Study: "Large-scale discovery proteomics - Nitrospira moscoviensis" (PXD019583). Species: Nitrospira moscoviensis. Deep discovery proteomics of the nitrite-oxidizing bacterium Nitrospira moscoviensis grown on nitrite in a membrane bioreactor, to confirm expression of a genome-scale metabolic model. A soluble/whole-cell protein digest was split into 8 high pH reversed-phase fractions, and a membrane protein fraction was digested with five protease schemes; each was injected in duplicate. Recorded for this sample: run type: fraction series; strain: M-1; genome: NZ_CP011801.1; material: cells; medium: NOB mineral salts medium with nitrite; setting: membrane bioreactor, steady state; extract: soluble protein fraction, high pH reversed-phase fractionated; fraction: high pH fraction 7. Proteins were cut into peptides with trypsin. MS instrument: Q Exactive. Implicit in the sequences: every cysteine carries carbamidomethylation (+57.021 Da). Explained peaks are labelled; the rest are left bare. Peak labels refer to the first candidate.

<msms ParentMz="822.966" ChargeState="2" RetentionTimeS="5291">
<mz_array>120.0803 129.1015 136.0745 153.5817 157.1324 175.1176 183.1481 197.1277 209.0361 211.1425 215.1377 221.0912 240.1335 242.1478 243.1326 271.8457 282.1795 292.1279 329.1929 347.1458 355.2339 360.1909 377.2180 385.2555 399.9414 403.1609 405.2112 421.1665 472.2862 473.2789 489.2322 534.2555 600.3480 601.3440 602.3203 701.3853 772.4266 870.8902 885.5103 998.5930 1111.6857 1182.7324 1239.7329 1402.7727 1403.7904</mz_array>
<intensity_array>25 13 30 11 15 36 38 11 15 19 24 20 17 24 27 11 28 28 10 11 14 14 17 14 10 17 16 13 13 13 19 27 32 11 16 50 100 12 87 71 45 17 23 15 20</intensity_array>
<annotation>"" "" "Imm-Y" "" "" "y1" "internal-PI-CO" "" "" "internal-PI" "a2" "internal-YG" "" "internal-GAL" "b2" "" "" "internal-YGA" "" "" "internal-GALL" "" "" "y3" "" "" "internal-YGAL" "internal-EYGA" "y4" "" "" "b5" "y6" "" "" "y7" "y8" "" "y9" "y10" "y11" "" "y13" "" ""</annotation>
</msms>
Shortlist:
  LEYGALLLATGASPIR [99%]
Modifications: none | Formula: C75H125N19O22 | Theoretical neutral mass: 1643.9247 Da | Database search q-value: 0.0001 | From protein: Ferredoxin--NAD(+) reductase (NITMOv2_1384, A0A0K2GA10) | Protein positions: 225-240 | Neutral mass: 1643.917 Da | Stretches of unproven order: L1-E2, G4-A5, G11-A12, P14-I15